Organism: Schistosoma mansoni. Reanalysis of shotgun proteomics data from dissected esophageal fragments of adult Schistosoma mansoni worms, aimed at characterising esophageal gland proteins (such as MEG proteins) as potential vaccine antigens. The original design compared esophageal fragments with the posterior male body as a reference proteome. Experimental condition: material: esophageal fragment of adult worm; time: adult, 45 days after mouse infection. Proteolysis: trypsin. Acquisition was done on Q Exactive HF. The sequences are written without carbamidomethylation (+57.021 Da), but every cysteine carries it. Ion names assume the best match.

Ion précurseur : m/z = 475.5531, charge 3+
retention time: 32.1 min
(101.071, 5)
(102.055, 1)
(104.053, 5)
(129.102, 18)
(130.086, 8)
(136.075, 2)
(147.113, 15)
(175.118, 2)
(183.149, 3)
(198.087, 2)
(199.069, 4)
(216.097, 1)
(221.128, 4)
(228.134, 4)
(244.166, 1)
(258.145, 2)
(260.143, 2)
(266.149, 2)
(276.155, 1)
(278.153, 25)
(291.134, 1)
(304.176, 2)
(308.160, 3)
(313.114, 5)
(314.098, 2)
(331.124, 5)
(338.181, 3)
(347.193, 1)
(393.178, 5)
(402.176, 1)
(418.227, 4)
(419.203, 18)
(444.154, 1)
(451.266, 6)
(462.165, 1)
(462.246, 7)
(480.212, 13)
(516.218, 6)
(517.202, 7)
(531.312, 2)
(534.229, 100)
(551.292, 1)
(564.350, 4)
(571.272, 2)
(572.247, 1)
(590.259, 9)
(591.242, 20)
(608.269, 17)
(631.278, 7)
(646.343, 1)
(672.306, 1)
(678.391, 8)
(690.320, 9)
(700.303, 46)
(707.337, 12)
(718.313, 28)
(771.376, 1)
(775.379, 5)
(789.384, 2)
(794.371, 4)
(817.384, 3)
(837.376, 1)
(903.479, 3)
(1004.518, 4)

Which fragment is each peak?
y1 = 147.113, y2 = 278.153, y3 = 393.178, y4 = 480.212, y5 = 608.269, y6 = 707.337, y7 = 794.371, b2 = 304.176, b3 = 419.203, b4 = 534.229, b5 = 631.278, b6 = 718.313, b7 = 817.384, y1-H2O = 129.102, y1-NH3 = 130.086, y2-H2O = 260.143, y5-H2O = 590.259, y5-NH3 = 591.242, b3-NH3 = 402.176, b4-H2O = 516.218, b4-NH3 = 517.202, b6-H2O = 700.303, a6 = 690.320, a7 = 789.384, internal-QS-H2O = 198.087, internal-QS = 216.097, internal-VQ = 228.134, internal-QSD-H2O = 313.114, internal-QSD = 331.124, internal-QSDM = 462.165, Q immonium = 101.071, M immonium = 104.053

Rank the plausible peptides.
RFDDPSVQSDMK (secure)
Probable second peptide in the scan: NPLPTKEDIAAEK (3+), giving y2 = 276.155, y3 = 347.193, y4 = 418.227, y5 = 531.312, y6 = 646.343, y7 = 775.379, y8 = 903.479, y9 = 1004.518